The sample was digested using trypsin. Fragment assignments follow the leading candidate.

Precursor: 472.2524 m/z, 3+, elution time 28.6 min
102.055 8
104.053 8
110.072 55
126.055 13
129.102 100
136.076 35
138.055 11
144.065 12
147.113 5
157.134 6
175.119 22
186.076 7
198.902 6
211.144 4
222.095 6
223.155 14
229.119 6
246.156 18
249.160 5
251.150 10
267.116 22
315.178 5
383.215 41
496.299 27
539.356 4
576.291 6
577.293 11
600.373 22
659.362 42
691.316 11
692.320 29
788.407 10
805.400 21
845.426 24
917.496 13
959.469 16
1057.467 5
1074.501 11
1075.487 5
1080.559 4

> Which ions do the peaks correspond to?
y1 +R = 175.12, y2 +A = 246.16, y3 +H = 383.22, y4 +I = 496.30, y5 +Y = 659.36, y6 +E = 788.41, y7 +G = 845.43, y8 +N = 959.47, y9 +D = 1074.50, y9-17 = 1057.47, b2-17 = 211.14, b10-18(2+) = 576.29, int. IH-28 = 223.16, int. LD = 229.12, int. IH = 251.15, imm E = 102.06, imm H = 110.07, imm Y = 136.08

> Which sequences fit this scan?
VKLDNGEYIHAR
Estimated confidence: 0.99

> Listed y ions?
y1, y2, y3, y4, y5, y6, y7, y8 and y9.